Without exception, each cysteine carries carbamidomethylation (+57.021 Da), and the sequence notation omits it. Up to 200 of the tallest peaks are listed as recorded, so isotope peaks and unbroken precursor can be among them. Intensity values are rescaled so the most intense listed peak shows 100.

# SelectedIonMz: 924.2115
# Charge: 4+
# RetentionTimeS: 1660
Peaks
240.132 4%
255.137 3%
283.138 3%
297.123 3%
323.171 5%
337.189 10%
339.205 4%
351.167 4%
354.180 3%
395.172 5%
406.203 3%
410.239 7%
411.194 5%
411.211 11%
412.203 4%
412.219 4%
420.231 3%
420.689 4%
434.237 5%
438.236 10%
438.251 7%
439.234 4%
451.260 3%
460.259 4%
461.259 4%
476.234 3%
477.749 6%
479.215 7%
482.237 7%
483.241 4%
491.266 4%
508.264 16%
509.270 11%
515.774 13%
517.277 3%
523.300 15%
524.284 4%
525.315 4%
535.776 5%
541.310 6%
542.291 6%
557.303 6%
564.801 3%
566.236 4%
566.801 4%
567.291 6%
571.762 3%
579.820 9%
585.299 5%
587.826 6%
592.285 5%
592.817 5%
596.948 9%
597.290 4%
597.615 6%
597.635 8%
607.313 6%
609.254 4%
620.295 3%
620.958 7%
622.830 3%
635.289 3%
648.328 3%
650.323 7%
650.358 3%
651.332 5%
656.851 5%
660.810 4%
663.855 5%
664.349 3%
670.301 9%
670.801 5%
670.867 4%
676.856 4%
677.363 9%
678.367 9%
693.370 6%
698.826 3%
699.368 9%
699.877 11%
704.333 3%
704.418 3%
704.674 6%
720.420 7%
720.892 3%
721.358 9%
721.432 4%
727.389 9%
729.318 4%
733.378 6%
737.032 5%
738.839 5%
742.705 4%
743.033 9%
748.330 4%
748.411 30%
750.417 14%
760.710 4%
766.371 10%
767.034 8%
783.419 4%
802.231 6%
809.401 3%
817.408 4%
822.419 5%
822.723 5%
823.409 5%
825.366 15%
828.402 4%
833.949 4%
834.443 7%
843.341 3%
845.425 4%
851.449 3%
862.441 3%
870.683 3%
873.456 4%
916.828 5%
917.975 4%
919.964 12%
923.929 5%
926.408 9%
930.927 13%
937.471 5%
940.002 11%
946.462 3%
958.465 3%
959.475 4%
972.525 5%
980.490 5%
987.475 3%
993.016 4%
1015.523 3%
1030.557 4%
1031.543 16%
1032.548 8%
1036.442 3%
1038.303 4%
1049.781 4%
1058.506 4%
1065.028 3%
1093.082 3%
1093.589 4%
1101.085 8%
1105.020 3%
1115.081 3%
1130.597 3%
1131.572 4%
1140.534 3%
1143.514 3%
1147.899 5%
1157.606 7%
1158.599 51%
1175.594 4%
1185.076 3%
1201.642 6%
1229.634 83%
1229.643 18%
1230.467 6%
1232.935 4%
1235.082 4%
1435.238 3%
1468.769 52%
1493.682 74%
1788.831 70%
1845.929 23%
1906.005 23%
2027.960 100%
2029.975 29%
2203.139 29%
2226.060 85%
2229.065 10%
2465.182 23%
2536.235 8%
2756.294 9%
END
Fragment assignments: 825.37 = y7; 926.41 = y8 +T; 698.83 = y13(2+); 1493.68 = y14 +P; 1788.83 = y17 +PPT; 596.95 = y17(3+); 2027.96 = y20 +PAA; 2226.06 = y22 +PT; 766.37 = y23(3+) +A; 2465.18 = y25 +PA; 2536.24 = y26 +A; 523.30 = b5; 748.41 = b7 +PQ; 1030.56 = b10 +PGQ; 515.77 = b10(2+); 1158.60 = b11 +Q; 1229.63 = b12 +A; 663.86 = b13(2+) +P; 699.37 = b14(2+) +A; 1468.77 = b15 +A; 783.42 = b16(2+) +P; 833.95 = b17(2+) +T; 917.98 = b19(2+) +PA; 1906.01 = b20 +A; 1101.09 = b23(2+) +PPT; 1435.24 = b30(2+); 738.84 = y14-NH3(2+); 1105.02 = y22-NH3(2+); 1140.53 = y23-NH3(2+); 873.46 = b18-H2O(2+); 993.02 = b21-H2O(2+); 720.42 = a7; 1201.64 = a12; 919.96 = parent-NH3(4+); 283.14 = internal QPG; 323.17 = internal PQP; 337.19 = internal PAAP; 434.24 = internal PAAPP; 438.24 = internal PAAPT; 482.24 = internal PGQQA; 483.24 = internal PGQQA iso1
Top candidate: RPAPTPQPGQQAPAAPTPAAPPTPPSASQTPYNHSAH (0.90)
Molecular formula: C162H245N49O51
Calculated monoisotopic mass: 3692.8084 Da
Precursor error: +2.3 ppm
Share of listed intensity explained: 51%
Protein: Bactofilin B BacB (bacB, A0A0H3CDZ6)
Location: 144-180
Organism: Caulobacter vibrioides
Measured neutral mass: 3692.817 Da
Order not shown by the fragments: R1-T5, P6-Q7, P8-Q10, P18-A19, P21-T23, P25-Q29, P31-H37

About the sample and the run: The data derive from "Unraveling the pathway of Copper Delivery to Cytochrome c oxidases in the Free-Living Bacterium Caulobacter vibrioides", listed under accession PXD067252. The analysed material came from Caulobacter vibrioides NA1000. Sample conditions: strain: NA1000; material: whole cells. The peptides come from proteins digested with trypsin. MS instrument: timsTOF Pro.